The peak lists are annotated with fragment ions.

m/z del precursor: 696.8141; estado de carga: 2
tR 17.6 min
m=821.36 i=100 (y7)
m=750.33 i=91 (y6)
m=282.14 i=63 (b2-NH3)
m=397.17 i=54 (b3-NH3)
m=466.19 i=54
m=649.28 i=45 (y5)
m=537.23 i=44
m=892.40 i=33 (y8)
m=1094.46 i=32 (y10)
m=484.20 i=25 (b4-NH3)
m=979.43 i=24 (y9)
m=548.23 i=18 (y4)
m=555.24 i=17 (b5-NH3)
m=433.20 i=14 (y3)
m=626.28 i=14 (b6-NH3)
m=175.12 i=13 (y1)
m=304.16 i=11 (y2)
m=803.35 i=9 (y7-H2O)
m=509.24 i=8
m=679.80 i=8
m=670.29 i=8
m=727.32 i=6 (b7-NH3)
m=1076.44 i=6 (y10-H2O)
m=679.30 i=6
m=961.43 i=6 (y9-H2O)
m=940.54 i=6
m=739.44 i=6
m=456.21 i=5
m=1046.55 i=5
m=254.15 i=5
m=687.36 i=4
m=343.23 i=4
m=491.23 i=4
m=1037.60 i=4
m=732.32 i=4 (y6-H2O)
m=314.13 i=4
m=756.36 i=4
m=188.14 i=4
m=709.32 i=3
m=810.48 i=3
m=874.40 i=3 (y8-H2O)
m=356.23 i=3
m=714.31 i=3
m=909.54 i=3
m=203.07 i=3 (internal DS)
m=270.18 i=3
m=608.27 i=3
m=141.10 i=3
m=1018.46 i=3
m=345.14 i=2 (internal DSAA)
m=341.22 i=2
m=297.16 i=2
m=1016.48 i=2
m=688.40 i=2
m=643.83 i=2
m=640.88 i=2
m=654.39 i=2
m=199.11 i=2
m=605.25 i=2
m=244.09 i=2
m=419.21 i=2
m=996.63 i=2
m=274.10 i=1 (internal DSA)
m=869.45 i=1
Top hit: (ac)-QKDSAATTDEER - more likely than not; QK(ac)DSAATTDEER - less likely
The fragments leave the site open.
Neutral mass: 1391.614 Da

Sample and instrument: The specimen is from Homo sapiens. Recorded for this sample: run type: fraction series; strain: Jurkat; material: cell lysate; extract: ubiquitinated peptides (COFRADIC enrichment); method: Q Exactive. Precursor fragmentation: HCD.